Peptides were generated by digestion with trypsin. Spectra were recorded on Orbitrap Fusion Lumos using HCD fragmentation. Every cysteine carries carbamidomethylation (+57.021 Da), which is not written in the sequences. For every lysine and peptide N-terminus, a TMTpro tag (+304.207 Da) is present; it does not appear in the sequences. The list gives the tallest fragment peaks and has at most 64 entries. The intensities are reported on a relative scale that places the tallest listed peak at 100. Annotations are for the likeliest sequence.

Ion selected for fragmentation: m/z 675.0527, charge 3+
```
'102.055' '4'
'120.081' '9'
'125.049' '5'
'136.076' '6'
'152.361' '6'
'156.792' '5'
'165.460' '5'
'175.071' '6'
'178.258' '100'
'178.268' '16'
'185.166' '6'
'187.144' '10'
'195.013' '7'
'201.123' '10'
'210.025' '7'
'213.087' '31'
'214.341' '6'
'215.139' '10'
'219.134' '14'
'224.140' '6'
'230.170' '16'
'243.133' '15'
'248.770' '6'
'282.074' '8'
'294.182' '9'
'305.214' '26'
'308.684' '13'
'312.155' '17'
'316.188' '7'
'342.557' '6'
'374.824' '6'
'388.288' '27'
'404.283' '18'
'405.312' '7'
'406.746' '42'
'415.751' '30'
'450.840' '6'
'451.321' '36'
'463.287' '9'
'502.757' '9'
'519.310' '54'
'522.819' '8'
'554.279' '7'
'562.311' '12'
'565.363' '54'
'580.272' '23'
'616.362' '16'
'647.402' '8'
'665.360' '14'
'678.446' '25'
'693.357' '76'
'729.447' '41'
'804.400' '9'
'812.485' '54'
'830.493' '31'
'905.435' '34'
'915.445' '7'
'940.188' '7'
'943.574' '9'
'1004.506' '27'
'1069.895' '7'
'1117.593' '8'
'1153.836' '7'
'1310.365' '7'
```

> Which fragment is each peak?
y1+ +K = 451.321 | y2+ +N = 565.363 | y3+ +I = 678.446 | b2+ +DC = 580.272 | b3+ +I = 693.357 | b5+ +PD = 905.435 | b6+ +V = 1004.506 | b7+ +L = 1117.593 | a3+ = 665.360 | int. PDV = 312.155 | int. PDVLE = 554.279 | Imm-E = 102.055 | whole tag = 305.214

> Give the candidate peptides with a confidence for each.
  DCIPDVLEVINK, probability 99%

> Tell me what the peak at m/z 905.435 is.
m/z 905.435 = b5+; the first 5 residues (DCIPD), charge 1+.

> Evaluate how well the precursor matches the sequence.
The mass error is +2.3 ppm, as the calculated m/z is 675.0512.

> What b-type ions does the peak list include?
b2, b3, b5, b6 and b7.

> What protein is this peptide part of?
Oncostatin-M-specific receptor subunit beta (Osmr, O70458), residues 797 to 808.